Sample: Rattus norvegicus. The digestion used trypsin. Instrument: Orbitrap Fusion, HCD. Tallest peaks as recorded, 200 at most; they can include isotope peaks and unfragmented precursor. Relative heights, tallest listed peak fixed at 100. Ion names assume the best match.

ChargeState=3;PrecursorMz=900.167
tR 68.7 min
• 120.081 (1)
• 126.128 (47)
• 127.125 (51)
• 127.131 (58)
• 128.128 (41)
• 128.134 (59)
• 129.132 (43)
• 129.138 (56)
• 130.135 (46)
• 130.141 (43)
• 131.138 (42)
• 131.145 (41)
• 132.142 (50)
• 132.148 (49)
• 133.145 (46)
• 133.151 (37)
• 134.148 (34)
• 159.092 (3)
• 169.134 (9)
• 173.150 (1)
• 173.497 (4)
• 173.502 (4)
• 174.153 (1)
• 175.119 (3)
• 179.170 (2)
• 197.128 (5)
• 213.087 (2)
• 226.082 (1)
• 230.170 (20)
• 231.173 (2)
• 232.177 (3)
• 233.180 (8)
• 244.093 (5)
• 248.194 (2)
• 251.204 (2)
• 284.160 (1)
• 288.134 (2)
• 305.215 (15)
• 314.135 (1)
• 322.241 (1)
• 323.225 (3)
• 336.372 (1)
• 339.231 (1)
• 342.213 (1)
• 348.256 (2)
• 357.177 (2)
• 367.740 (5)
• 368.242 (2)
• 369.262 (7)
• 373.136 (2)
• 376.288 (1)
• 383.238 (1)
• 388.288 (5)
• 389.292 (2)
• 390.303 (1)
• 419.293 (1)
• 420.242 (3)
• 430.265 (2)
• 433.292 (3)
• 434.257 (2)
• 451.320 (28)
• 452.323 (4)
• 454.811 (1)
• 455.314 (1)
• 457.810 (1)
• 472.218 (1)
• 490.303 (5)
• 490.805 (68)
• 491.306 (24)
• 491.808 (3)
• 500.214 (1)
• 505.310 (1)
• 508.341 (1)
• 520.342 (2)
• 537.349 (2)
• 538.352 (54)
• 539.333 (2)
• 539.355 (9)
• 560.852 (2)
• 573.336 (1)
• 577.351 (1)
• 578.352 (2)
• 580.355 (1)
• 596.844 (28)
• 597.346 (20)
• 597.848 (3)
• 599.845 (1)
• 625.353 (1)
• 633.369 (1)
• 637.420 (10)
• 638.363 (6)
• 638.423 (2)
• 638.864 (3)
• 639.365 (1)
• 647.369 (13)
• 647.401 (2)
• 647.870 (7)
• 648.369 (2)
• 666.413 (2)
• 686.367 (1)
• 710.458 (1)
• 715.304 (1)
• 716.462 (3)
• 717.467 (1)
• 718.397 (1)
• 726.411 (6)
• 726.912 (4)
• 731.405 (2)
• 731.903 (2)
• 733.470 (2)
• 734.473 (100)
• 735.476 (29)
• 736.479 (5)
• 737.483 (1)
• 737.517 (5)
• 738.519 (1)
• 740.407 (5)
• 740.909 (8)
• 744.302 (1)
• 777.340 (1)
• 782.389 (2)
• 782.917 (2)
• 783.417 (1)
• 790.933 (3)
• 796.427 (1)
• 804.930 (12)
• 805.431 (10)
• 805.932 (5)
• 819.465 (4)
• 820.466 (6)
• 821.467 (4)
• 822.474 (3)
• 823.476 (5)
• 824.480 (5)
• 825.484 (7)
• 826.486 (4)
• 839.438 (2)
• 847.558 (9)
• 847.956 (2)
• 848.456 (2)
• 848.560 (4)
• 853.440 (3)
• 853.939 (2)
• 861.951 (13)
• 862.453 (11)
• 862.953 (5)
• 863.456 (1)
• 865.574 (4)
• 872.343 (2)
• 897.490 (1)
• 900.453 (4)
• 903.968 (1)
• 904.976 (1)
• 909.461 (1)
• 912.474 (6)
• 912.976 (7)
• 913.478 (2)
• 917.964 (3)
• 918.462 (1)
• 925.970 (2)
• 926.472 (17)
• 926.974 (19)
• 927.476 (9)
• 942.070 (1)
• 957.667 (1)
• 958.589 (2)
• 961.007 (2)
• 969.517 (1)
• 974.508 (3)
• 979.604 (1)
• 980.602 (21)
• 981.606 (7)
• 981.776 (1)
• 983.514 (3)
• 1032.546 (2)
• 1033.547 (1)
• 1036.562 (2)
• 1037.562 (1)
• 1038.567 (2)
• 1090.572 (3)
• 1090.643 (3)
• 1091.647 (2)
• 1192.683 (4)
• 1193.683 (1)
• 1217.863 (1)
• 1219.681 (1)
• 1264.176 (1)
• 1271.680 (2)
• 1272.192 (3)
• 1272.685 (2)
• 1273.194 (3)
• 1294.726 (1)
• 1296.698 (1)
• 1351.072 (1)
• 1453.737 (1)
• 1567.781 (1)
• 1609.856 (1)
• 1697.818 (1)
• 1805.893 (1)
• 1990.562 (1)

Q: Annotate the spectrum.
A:
mz,ion
734.473,y4
490.805,b3²⁺
128.134,reporter
127.131,reporter
129.138,reporter
538.352,y2
127.125,reporter
132.142,reporter
132.148,reporter
126.128,reporter
133.145,reporter
130.135,reporter
130.141,reporter
129.132,reporter
131.138,reporter
131.145,reporter
128.128,reporter
133.151,reporter
134.148,reporter
735.476,y4+i
596.844,b5²⁺
451.320,y1
491.306,b3²⁺+i
980.602,b3
597.346,b5²⁺+i
926.974,b10²⁺+i
926.472,b10²⁺
305.215,cleaved tag
647.369,b6²⁺
861.951,b9²⁺
804.930,b8²⁺
862.453,b9²⁺+i
805.431,b8²⁺+i
637.420,y3
847.558,y5
927.476,b10²⁺+2i
169.134,internal PV-CO
539.355,y2+i
740.909,b7²⁺+i
981.606,b3+i
647.870,b6²⁺+i
369.262,b1²⁺
638.363,b6-H2O²⁺
740.407,b7²⁺
197.128,internal PV
736.479,y4+2i
862.953,b9²⁺+2i
367.740,y4²⁺
737.517,b1
244.093,internal QD
805.932,b8²⁺+2i
452.323,y1+i
1192.683,b5
865.574,b2
848.560,y5+i
159.092,imm. W
491.808,b3²⁺+2i
716.462,y4-H2O
853.440,b9-NH3²⁺
638.864,b6-H2O²⁺+i
597.848,b5²⁺+2i
1090.643,y7
433.292,b2²⁺
974.508,b11-NH3²⁺
917.964,b10-NH3²⁺
853.939,b9-NH3²⁺+i
638.423,y3+i
731.405,b7-H2O²⁺
368.242,y4²⁺+i
357.177,internal NEL
648.369,b6²⁺+2i
731.903,b7-H2O²⁺+i
520.342,y2-H2O
213.087,internal DP
373.136,internal ENE
958.589,y6-H2O
1091.647,y7+i
288.134,internal TW
539.333,b4²⁺
918.462,b10-NH3²⁺+i
738.519,b1+i
1219.681,y8
314.135,internal PDT
1193.683,b5+i
639.365,b6-H2O²⁺+2i
500.214,internal PDTW
717.467,y4-H2O+i
863.456,b9²⁺+3i
284.160,internal PVS
737.483,y4+3i

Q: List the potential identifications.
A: [+304.2071]-K[+304.2071]QDPDTWENELPVSK[+304.2071]
Confidence: secure

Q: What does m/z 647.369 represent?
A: The peak at m/z 647.369 is the ion b6²⁺, which here means the first 6 residues (KQDPDT), charge 2+.